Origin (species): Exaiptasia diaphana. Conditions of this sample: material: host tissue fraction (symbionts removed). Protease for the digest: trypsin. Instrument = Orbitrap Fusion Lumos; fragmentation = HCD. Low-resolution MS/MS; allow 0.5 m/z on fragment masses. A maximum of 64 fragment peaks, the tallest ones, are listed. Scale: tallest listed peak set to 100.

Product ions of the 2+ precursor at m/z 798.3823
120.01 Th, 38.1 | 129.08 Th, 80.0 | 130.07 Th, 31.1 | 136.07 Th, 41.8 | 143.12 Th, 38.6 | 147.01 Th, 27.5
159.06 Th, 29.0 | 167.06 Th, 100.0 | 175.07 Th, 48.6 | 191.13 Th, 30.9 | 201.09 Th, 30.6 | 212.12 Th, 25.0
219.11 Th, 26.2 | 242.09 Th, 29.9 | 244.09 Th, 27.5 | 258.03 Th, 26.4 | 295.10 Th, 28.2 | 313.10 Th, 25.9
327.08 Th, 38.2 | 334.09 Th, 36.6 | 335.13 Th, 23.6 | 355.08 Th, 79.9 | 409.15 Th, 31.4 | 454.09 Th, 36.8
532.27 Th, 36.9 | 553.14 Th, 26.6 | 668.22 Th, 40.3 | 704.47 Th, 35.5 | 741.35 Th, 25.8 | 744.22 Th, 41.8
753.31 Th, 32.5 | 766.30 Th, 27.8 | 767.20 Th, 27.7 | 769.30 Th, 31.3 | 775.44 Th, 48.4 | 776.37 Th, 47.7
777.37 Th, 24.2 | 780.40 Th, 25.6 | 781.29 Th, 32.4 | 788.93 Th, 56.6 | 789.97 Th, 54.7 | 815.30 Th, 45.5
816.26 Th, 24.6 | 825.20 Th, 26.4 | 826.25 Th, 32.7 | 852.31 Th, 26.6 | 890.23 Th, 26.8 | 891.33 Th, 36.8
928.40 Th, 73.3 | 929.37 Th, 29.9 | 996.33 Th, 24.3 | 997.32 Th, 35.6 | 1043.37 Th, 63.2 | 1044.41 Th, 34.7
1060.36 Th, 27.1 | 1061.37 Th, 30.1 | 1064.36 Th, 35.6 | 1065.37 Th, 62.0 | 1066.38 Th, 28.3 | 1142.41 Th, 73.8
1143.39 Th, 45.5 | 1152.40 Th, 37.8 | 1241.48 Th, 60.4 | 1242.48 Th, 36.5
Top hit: H[+57.0215]C[+57.0215]VVDIAPDEVER
Confidence in the match: 55%
Runners-up: [+57.0215]-HC[+57.0215]VVDIAPDEVER - 30%
The peaks do not settle the modification site.
Source protein: Tight junction protein ZO-1-like (A0A913X555); Species: Exaiptasia diaphana; Precursor neutral mass: 1594.750 Da
Explained peaks for the first candidate: a1+ (167.06) | y1+ (175.07) | a2+ (327.08) | b2+ (355.08) | b3+ (454.09) | y4+ (532.27) | b4+ (553.14) | b5+ (668.22) | y6+ (744.22) | b6+ (781.29) | y7+ (815.30) | y7+ M+1 (816.26) | b7+ (852.31) | y8+ (928.40) | y8+ M+1 (929.37) | y9+ (1043.37) | y9+ M+1 (1044.41) | b9+ (1064.36) | y10+ (1142.41) | y10+ M+1 (1143.39) | y11+ (1241.48) | y11+ M+1 (1242.48)